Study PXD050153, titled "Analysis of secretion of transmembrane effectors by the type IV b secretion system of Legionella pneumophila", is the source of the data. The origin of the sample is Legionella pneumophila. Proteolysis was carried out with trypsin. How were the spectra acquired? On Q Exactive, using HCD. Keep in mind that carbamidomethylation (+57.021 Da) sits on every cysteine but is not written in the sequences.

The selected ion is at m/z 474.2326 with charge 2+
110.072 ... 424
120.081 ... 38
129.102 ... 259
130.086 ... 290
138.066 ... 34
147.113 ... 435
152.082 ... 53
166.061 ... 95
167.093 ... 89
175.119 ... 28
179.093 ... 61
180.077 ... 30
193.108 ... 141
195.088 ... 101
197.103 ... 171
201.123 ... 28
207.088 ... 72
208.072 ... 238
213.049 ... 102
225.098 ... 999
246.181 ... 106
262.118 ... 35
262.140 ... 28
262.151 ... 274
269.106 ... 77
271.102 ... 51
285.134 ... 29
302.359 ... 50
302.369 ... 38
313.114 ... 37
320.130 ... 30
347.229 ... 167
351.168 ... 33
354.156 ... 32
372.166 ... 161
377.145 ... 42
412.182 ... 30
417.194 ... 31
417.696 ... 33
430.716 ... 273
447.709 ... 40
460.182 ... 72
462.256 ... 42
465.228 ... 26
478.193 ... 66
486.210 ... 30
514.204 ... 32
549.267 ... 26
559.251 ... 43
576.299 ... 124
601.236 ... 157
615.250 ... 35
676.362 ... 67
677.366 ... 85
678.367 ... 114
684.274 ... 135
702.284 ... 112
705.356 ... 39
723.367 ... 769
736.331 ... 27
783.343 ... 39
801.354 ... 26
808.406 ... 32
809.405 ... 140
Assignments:
| m/z | ion |
|---|---|
| 147.113 | y1 +K |
| 246.181 | y2 +V |
| 347.229 | y3 +T |
| 462.256 | y4 +D |
| 576.299 | y5 +N |
| 723.367 | y6 +F |
| 430.716 | y7++ +H |
| 225.098 | b2 +SH |
| 372.166 | b3 +F |
| 486.210 | b4 +N |
| 601.236 | b5 +D |
| 702.284 | b6 +T |
| 801.354 | b7 +V |
| 129.102 | y1-H2O |
| 130.086 | y1-NH3 |
| 705.356 | y6-H2O |
| 207.088 | b2-H2O |
| 354.156 | b3-H2O |
| 684.274 | b6-H2O |
| 783.343 | b7-H2O |
| 197.103 | a2 |
| 465.228 | precursor-H2O++ |
| 201.123 | internal-TV |
| 262.118 | internal-FN |
| 285.134 | internal-HF |
| 377.145 | internal-FND |
| 478.193 | internal-FNDT |
| 514.204 | internal-HFND |
| 110.072 | immonium H |
| 120.081 | immonium F |
Peptide call: SHFNDTVK
Certainty: 0.99
Modifications: none; Elemental formula: C41H62N12O14; Monoisotopic mass: 946.4508 Da; Explained intensity: 69%; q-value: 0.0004